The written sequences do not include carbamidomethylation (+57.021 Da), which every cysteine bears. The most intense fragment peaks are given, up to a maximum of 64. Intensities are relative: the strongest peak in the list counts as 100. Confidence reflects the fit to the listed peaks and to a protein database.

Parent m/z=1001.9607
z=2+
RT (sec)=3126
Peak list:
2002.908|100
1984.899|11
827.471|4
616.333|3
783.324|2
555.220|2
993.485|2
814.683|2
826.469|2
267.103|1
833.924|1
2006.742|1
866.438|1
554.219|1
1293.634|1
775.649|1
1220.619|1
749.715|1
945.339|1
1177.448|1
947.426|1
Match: EHASESAACSFPLVQVDR (low)
Observed mass: 2001.907 Da
Matched peaks: 267.103 = b2, 554.219 = b5, 616.333 = y5, 783.324 = b8, 826.469 = y7, 1177.448 = b11, 1220.619 = y10, 2002.908 = precursor

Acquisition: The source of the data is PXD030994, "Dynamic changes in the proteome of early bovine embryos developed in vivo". The sample material stems from Bos taurus. Sample conditions: strain: Holstein (donor dams); material: pooled embryos; setting: developed in vivo; time: blastocyst. Digestion: trypsin. Mass spectrometer: timsTOF Pro.